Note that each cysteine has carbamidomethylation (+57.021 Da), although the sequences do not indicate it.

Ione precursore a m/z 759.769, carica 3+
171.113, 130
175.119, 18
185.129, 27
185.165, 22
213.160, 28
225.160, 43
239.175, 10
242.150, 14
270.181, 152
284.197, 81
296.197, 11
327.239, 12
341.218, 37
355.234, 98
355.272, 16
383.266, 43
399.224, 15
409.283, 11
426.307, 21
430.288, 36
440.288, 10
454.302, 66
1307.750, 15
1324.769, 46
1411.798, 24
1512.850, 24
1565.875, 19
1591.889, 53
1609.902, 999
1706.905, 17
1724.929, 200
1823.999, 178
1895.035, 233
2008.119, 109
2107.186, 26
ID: VAVLAVDPTSPITGGAILGDRVR - near certain, 99%
Mods: none | Theoretical neutral mass: 2276.2852 Da | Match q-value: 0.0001 | Species: Nitrososphaera viennensis | Measured neutral mass: 2276.285 Da | Residues the ladder does not order: V1-A2, P11-D20, R21-V22
Fragment assignments: 171.113 b2+, 175.119 y1+, 185.129 internal-LA, 185.165 internal-VL-CO, 213.160 internal-VL, 242.150 internal-GAI, 270.181 b3+, 284.197 internal-AVL, 355.234 internal-AVLA, 355.272 a4+, 383.266 b4+, 399.224 internal-LAVD, 426.307 a5+, 430.288 y3+, 454.302 b5+, 1307.750 y13-NH3+, 1324.769 y13+, 1411.798 y14+, 1512.850 y15+, 1591.889 y16-H2O+, 1609.902 y16+, 1706.905 y17-H2O+, 1724.929 y17+, 1823.999 y18+, 1895.035 y19+, 2008.119 y20+, 2107.186 y21+

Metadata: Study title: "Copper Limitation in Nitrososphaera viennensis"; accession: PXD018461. The sample under study is from Nitrososphaera viennensis EN76. Conditions of this sample: strain: EN76; material: cells; treatment: copper limitation (TETA chelator); time: 13 days; extract: TRIzol protein extract. Proteins were digested with trypsin. Acquisition was done on Q Exactive Plus. Fragment peaks have been charge-reduced to 1+ wherever their charge could be determined.